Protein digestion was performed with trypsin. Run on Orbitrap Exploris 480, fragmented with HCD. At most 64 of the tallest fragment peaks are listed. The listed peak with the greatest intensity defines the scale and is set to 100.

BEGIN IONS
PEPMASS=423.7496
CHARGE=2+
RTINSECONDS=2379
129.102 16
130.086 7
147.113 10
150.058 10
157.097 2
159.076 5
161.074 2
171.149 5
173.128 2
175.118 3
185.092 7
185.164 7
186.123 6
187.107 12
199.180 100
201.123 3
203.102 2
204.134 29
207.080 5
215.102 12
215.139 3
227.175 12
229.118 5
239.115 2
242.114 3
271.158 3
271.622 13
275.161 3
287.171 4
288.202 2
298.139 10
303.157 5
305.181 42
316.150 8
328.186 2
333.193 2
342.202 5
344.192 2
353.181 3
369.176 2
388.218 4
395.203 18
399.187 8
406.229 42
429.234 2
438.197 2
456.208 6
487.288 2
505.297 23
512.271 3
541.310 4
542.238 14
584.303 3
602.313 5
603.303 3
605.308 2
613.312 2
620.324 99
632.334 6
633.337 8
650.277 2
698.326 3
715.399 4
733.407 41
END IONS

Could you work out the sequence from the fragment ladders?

The precursor has m/z 423.7496 and charge 2+, which gives a neutral mass of 845.485 Da.

The y ladder begins at 19.018 (water plus a proton) and is read from the C-terminus:
y1 147.113: +128.095 = K
y2 204.134: +57.021 = G
y3 305.181: +101.047 = T
y4 406.229: +101.048 = T
y5 505.297: +99.068 = V
y6 620.324: +115.027 = D
y7 733.407: +113.083 = L/I
Delta mass, final y ion to intact peptide (MH+): 113.08 = L/I

b ladder, starting at 1.007 for a proton, read from the N-terminus:
b2 227.175: +226.168 = a gap consistent with L/I + L/I
b3 342.202: +115.027 = D

The peptide assignment is IIDVTTGK, for which the calculated mass is 845.486 Da. The steps do not tell L from I, so the letters chosen there are not shown by the ladders.

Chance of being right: 0.99
Labelled peaks: 147.113 y1, 204.134 y2, 305.181 y3, 406.229 y4, 505.297 y5, 620.324 y6, 733.407 y7, 227.175 b2, 342.202 b3, 129.102 y1-H2O, 130.086 y1-NH3, 186.123 y2-H2O, 187.107 y2-NH3, 287.171 y3-H2O, 388.218 y4-H2O, 487.288 y5-H2O, 602.313 y6-H2O, 603.303 y6-NH3, 715.399 y7-H2O, 199.180 a2, 159.076 internal-TG, 173.128 internal-VT-CO, 185.092 internal-TT-H2O, 201.123 internal-VT, 203.102 internal-TT, 215.102 internal-DV, 229.118 internal-ID, 298.139 internal-DVT-H2O, 316.150 internal-DVT, 328.186 internal-IDV, 429.234 internal-IDVT